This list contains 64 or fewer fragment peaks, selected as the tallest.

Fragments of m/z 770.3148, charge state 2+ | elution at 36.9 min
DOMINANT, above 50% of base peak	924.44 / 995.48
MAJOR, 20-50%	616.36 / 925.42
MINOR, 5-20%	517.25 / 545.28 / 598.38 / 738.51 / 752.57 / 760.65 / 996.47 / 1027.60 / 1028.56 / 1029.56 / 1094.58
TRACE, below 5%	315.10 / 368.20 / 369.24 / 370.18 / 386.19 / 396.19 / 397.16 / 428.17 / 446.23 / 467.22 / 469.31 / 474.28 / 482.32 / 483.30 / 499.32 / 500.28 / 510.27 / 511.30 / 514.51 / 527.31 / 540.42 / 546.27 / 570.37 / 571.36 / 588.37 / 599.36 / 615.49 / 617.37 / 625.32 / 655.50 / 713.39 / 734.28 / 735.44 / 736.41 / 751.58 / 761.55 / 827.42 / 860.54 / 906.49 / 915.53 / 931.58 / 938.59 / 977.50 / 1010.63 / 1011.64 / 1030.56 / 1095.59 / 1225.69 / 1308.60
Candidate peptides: {"AGADMVAPSDM(+15.99)MDGR": "50%", "AGADMVAPSDMM(+15.99)DGR": "45%"}
Protein's organism: Clostridioides difficile
Precursor neutral mass: 1538.615 Da
Annotated peaks (first sequence): 315.10 (b4); 446.23 (b5); 517.25 (a6); 527.31 (b6-H2O); 545.28 (b6); 546.27 (b6 13C); 588.37 (a7); 598.38 (b7-H2O); 599.36 (b7-H2O 13C); 616.36 (b7); 617.37 (b7 13C); 625.32 (y5); 713.39 (b8); 827.42 (y7); 924.44 (y8); 925.42 (y8 13C); 995.48 (y9); 996.47 (y9 13C); 1094.58 (y10); 1095.59 (y10 13C); 1308.60 (b13)

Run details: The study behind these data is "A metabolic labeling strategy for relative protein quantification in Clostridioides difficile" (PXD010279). The sample material stems from Clostridioides difficile 630. Recorded for this sample: strain: 630Δerm; material: cells; extract: cytosolic protein fraction; medium: brain heart infusion (BHI) complex medium; time: late exponential phase; internal standard: 15N-labelled cells grown on 15N-CDCM. The peptides result from digestion with trypsin. Spectra were recorded on LTQ Orbitrap Velos using CID fragmentation. The fragment scans are low resolution (about ±0.5 m/z).